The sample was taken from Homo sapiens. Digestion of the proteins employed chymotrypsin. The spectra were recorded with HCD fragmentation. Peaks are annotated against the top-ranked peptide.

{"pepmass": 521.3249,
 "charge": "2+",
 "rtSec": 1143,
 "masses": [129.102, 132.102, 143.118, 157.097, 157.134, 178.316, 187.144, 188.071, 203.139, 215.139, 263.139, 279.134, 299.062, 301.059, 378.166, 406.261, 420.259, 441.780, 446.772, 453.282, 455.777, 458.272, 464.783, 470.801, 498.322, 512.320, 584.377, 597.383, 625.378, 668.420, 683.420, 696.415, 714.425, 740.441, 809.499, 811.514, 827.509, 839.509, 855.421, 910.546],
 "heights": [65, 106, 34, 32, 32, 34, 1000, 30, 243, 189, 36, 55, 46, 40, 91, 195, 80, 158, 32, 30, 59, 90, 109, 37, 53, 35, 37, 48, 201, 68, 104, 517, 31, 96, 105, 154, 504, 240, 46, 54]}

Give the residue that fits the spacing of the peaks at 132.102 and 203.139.
For a gap of 71.037, the match is alanine (A), with residue mass 71.037.

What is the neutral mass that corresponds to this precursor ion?
1040.635 Da, where the mass equals 2 times (m/z − 1.00728).

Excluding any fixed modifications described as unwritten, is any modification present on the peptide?
No, there is none to report.

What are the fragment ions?
132.102 y1, 203.139 y2, 584.377 y6, 827.509 y8, 470.801 y9²⁺, 215.139 b2, 458.272 b4, 683.420 b6, 740.441 b7, 839.509 b8, 420.259 b8²⁺, 910.546 b9, 455.777 b9²⁺, 809.499 y8-H2O, 446.772 b9-H2O²⁺, 187.144 a2, 811.514 a8, 512.320 p-H2O²⁺, 129.102 int. GV-CO, 157.097 int. GV, 453.282 int. PKGVA

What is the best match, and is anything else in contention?
- TISRPKGVAL, probability 99%

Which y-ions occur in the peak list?
y1, y2, y6, y8 and y9.

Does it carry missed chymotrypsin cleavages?
Count: 0.

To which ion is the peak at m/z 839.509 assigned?
Peak at m/z 839.509, assigned b8: the first 8 residues (TISRPKGV), charge 1+.